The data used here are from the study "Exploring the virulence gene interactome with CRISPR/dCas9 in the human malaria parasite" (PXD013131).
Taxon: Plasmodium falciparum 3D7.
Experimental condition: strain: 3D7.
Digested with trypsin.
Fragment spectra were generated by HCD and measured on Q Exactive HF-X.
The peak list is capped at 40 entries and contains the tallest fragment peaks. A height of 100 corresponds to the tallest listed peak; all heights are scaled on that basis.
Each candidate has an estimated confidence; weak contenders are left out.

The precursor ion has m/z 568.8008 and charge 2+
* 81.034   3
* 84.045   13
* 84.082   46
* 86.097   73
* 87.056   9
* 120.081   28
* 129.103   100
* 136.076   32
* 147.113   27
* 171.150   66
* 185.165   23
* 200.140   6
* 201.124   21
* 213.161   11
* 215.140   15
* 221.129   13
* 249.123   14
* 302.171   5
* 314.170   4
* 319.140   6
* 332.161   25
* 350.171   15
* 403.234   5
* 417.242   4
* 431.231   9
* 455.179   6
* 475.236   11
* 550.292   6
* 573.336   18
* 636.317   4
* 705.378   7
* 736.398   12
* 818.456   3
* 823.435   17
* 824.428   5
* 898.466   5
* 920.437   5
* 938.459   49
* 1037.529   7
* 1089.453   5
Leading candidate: VVDSYGVIER (almost certain, 99%)
Mods: none
Calculated mass: 1135.5873 Da
Cleavages seen: 6 of 9
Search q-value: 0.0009
Taxon: Plasmodium falciparum
Peak annotations: 84.045 (E-H2O immonium), 86.097 (L/I immonium), 136.076 (Y immonium), 171.150 (a(2)), 314.170 (b(3)), 417.242 (y(3)), 573.336 (y(5)), 736.398 (y(6)), 823.435 (y(7)), 920.437 (y(8)-H2O), 938.459 (y(8)), 1037.529 (y(9))